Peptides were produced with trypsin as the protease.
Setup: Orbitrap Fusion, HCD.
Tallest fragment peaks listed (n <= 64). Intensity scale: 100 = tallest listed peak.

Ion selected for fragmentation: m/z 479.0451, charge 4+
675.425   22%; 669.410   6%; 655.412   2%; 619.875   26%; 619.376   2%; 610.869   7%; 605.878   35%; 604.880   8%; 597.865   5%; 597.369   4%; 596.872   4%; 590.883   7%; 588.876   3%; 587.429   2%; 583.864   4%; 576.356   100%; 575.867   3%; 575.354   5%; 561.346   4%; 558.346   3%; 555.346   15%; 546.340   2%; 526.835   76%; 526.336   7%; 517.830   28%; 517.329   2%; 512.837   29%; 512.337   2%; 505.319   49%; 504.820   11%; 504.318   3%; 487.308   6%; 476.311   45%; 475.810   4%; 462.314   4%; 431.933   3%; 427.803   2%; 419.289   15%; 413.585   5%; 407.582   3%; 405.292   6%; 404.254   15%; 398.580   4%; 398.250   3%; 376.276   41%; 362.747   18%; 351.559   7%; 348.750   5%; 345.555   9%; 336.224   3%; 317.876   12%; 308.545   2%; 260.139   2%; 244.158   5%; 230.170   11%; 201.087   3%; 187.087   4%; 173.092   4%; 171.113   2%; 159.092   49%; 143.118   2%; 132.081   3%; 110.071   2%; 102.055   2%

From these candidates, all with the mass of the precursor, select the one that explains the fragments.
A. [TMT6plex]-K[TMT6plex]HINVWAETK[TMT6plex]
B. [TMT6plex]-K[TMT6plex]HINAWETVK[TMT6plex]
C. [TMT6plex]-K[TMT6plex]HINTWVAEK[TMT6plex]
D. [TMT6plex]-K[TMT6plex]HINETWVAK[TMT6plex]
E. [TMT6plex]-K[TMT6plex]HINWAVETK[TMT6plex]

It's C: [TMT6plex]-K[TMT6plex]HINTWVAEK[TMT6plex]. A count of matched b and y ions gives 6 for A, 7 for B, 14 for C, 6 for D and 7 for E.

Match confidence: 99%
Fragment ions: immonium E (102.055), immonium H (110.071), int VA-CO (143.118), immonium W (159.092), int VA (171.113), int AE-CO (173.092), int AE (201.087), tag ion (230.170), y2-H2O^2 (244.158), b4^3 (317.876), b5^3 (351.559), b2^2 (362.747), y1 (376.276), b6^3 (413.585), b3^2 (419.289), b4^2 (476.311), y2-H2O (487.308), y2 (505.319), b5-H2O^2 (517.830), b5^2 (526.835), y3-H2O (558.346), y3 (576.356), b1 (587.429), b6-H2O^2 (610.869), b6^2 (619.875), b7^2 (669.410), y4 (675.425)